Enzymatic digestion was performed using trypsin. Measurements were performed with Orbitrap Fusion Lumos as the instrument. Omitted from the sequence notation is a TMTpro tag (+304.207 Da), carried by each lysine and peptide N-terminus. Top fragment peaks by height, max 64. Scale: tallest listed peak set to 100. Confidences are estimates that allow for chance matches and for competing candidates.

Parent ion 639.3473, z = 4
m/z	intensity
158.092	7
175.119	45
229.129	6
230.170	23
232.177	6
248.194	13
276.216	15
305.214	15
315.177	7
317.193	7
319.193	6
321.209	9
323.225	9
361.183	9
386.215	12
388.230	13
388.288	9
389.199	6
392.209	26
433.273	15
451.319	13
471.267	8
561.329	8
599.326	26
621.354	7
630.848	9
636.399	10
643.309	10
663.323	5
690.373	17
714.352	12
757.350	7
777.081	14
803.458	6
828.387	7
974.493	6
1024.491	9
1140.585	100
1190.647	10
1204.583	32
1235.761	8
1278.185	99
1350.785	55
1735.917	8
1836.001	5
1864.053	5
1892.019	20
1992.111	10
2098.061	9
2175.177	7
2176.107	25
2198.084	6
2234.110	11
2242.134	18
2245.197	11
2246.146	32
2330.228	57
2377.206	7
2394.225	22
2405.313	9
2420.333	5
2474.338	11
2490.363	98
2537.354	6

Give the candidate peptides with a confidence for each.
1. QQELKDVGNRDQM[Oxidation]AAAR - firm, 99%

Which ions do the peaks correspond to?
158.092 → y1-NH3
175.119 → y1
229.129 → y2-NH3
305.214 → cleaved tag
317.193 → y3
388.230 → y4
433.273 → b1
471.267 → y5-CH4SO
561.329 → b2
599.326 → y6-CH4SO
663.323 → y6
690.373 → b3
714.352 → y7-CH4SO
803.458 → b4
1140.585 → y11-CH4SO
1204.583 → y11
1235.761 → b5
1350.785 → b6